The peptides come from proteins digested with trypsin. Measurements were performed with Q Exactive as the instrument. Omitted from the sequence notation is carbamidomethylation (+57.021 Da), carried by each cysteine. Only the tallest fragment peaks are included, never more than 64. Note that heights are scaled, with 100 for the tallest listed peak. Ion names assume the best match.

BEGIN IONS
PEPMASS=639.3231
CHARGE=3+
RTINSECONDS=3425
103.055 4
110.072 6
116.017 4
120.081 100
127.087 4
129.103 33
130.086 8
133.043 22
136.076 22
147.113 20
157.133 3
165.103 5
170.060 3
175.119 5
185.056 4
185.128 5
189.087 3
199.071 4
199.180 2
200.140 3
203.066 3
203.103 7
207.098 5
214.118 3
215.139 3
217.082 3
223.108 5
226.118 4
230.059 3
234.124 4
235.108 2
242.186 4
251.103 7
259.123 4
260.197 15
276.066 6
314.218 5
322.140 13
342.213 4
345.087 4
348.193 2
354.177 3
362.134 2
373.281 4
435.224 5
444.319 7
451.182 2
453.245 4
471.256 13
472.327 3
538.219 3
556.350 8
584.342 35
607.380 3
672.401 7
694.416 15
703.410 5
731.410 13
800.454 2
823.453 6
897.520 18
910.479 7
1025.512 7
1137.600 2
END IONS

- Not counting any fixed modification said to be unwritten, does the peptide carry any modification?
  No reportable modification.

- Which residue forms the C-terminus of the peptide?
  Lysine, written K.

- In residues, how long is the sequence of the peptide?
  It has 17 residues.

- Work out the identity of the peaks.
  120.08 imm F | 584.34 b(6)+ | 129.10 y(1)-H2O+ | 133.04 imm C(cam) | 136.08 imm Y | 147.11 y(1)+ | 694.42 y(6)+ | 260.20 y(2)+ | 322.14 int(SYA) | 731.41 b(7)+ | 471.26 b(5)+ | 130.09 y(1)-NH3+ | 444.32 y(4)+ | 251.10 int(SY) | 910.48 y(8)+ | 1025.51 y(9)+ | 276.07 int(CD) | 823.45 y(7)+ | 703.41 a(7)+ | 223.11 int(SY-CO) | 435.22 int(SYAI) | 314.22 a(4)+ | 185.13 int(AI) | 373.28 y(3)+ | 342.21 b(4)+ | 199.07 int(SE-H2O) | 185.06 int(DS-H2O) | 226.12 b(3)-NH3+ | 242.19 y(2)-H2O+ | 453.25 b(5)-H2O+ | 607.38 y(5)+ | 189.09 int(SE-CO) | 214.12 int(GGV) | 217.08 int(SE) | 203.07 int(DS) | 157.13 int(AI-CO) | 235.11 int(YA) | 451.18 int(ESYA) | 348.19 int(YAI)

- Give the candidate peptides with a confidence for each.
  KGGVELFCDSESYAILK - high, 99%

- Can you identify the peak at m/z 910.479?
  Peak at m/z 910.479, assigned y(8)+: the last 8 residues (SESYAILK), charge 1+.

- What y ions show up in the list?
  y1, y2, y3, y4, y5, y6, y7, y8 and y9.